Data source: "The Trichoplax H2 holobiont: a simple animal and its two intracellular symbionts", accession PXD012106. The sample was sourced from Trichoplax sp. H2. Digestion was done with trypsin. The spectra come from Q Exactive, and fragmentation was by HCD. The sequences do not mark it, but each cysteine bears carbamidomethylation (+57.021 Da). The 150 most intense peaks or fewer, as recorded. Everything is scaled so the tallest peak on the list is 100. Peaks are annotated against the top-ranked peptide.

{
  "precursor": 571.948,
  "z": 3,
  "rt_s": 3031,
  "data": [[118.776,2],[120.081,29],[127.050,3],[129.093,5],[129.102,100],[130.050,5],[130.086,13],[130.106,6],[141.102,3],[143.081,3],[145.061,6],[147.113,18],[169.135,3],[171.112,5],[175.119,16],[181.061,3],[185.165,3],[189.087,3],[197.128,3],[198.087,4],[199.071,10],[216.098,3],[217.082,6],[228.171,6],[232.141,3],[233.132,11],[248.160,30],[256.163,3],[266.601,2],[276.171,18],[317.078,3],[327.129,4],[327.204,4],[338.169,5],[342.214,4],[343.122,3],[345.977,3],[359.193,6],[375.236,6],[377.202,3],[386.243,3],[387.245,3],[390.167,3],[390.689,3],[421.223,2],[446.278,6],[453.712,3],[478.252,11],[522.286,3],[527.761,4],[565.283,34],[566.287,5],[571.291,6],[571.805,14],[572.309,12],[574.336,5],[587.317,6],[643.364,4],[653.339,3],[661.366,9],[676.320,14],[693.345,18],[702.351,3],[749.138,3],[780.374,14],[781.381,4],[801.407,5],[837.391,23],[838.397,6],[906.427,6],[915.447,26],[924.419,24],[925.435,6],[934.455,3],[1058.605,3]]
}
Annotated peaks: y1 +K (147.11) | y2 +T (248.16) | y3 +E (377.20) | y4 +T (478.25) | y5 +S (565.28) | y6 +Q (693.35) | y7 +S (780.37) | y7++ (390.69) | y8 +G (837.39) | y9 +S (924.42) | b2 +FK (276.17) | b3 +V (375.24) | b4 +A (446.28) | b6 +AG (574.34) | b7 +S (661.37) | b10 +ESG (934.46) | y1-H2O (129.10) | y1-NH3 (130.09) | y3-H2O (359.19) | y6-NH3 (676.32) | y6-H2O++ (338.17) | y9-H2O (906.43) | y9-H2O++ (453.71) | b7-H2O (643.36) | int(GS-H2O) (127.05) | int(AA) (143.08) | int(GS) (145.06) | int(VA) (171.11) | int(ST) (189.09) | int(SQ-H2O) (198.09) | int(SE-H2O) (199.07) | int(SQ) (216.10) | int(SE) (217.08) | int(KV) (228.17) | imm F (120.08) | y1-H2O isotope (130.11) | y5 isotope (566.29) | y7 isotope (781.38) | y8 isotope (838.40)
Leading candidate: FKVAAGSESGSQSTETK
Match probability: 0.99
Mods: none
Molecular formula: C71H116N20O29
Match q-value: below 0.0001
Protein: Dihydrolipoyllysine-residue succinyltransferase component of 2-oxoglutarate dehydrogenase complex, mitochondrial (TRIADDRAFT_61268, B3SAI2)